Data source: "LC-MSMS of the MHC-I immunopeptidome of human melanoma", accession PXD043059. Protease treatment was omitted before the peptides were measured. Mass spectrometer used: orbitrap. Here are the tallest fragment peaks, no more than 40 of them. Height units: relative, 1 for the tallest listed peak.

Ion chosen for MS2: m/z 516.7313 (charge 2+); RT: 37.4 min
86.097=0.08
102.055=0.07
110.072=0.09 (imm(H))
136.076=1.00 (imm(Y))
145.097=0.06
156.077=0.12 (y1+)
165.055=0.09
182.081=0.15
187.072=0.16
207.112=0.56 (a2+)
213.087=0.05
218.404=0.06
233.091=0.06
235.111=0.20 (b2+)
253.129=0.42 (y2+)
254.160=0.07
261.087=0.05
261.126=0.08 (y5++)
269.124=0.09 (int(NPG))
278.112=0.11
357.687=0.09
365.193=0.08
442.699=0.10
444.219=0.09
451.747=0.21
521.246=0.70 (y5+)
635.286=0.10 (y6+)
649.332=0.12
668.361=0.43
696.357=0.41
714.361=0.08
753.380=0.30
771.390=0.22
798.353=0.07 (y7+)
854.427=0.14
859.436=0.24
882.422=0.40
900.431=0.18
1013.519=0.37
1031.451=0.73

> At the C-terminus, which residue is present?
The residue is histidine (H).

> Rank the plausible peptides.
AYYNPGNPH (99%)

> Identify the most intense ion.
You are looking at imm(Y) at m/z 136.076, which corresponds to the immonium ion of tyrosine.

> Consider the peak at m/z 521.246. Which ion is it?
You are looking at y5+ at m/z 521.246, which corresponds to the last 5 residues (PGNPH), charge 1+.

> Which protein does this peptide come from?
WW domain-binding protein 2 (WBP2, Q969T9), residues 230 to 238.

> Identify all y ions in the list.
y1, y2, y5, y6 and y7.